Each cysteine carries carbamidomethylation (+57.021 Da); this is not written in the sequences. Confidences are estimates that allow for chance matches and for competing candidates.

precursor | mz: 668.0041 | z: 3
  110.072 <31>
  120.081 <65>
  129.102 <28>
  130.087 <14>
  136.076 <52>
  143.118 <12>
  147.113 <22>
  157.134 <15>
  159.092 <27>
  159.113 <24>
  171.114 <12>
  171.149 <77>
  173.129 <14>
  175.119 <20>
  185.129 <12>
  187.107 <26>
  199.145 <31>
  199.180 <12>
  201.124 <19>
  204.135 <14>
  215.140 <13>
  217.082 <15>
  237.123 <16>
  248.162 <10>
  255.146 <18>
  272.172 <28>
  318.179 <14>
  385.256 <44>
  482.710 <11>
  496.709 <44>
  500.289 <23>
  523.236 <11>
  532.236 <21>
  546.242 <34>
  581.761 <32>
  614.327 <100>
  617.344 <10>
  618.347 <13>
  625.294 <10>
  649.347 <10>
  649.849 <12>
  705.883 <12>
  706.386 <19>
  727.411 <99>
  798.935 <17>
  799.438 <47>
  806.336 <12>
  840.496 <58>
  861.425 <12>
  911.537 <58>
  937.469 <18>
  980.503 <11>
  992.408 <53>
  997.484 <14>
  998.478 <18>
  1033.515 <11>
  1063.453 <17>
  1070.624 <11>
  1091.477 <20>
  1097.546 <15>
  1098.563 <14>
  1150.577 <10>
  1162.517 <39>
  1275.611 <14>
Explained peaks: y1 (175.119), y2 (272.172), y3 (385.256), y4 (500.289), y5 (614.327), y6 (727.411), y7 (840.496), y8 (911.537), y16++ (937.469), b6 (806.336), b8 (992.408), b8++ (496.709), b9 (1091.477), b9++ (546.242), b10 (1162.517), b10++ (581.761), b11 (1275.611), y2-NH3 (255.146), int. VA-CO (143.118), int. AL-CO (157.134), int. VA (171.114), int. AL (185.129), imm. H (110.072), imm. F (120.081), imm. Y (136.076)
Proposed peptide: KDHDYFGEVALLNDLPR
P(correct): 0.99
Modified residues: none
Formula: C90H136N24O28
Theoretical neutral mass: 2000.9956 Da
Share of listed intensity explained: 56%
Backbone bonds with an ion: 11 of 16
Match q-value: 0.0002
Source protein: cAMP-dependent protein kinase regulatory subunit (BCY1, P07278)
Specificity: one end was not made by the enzyme
Order not fixed by the main ion series: D2-F6, G7-E8

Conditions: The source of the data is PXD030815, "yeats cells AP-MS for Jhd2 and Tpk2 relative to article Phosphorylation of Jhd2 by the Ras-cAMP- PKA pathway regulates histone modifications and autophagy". The biological source of the sample is Saccharomyces cerevisiae. The sample was digested using trypsin. Data were collected with HCD fragmentation on Q Exactive HF.